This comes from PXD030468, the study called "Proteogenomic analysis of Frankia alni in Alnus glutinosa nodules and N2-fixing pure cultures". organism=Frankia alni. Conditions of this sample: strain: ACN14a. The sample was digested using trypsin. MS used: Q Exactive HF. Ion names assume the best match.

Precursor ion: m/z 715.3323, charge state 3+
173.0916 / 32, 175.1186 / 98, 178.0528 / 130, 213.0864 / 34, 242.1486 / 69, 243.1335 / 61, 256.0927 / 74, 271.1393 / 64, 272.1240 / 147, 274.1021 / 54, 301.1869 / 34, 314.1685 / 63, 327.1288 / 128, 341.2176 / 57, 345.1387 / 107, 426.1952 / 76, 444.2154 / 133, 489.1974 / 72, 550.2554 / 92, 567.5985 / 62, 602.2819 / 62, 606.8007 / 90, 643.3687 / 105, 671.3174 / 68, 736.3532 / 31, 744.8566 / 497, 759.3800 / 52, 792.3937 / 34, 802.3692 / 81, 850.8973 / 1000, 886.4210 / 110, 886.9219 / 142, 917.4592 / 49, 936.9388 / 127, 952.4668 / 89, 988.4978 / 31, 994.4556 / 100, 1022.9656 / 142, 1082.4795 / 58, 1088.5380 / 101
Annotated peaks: 175.1186 y1+ +R | 643.3687 y5+ | 550.2554 y9++ | 606.8007 y10++ +L | 671.3174 y11++ +E | 744.8566 y12++ +F | 802.3692 y13++ +D | 850.8973 y14++ +P | 886.4210 y15++ +A | 936.9388 y16++ +T | 994.4556 y17++ +D | 1022.9656 y18++ +G | 272.1240 b3+ +VGD | 1082.4795 y9-NH3+ | 736.3532 y12-NH3++ | 426.1952 b5-H2O+ | 173.0916 TA internal | 213.0864 PD internal | 243.1335 EL internal | 256.0927 GDT-H2O internal | 274.1021 GDT internal | 345.1387 GDTA internal | 489.1974 PDFE internal | 602.2819 PDFEL internal | 886.9219 y15++ 13C
Call: VGDTAPDFELPDEDNTPRR - very high, 99%
Monoisotopic mass: 2142.9818 Da
Bonds covered: 12 of 18
From protein: thioredoxin-dependent peroxiredoxin (bcp, Q0RHE5)
Protein positions: 16-34
Organism: Frankia alni
Precursor neutral mass: 2142.975 Da
Residues the ladder does not order: P11-D14, N15-R18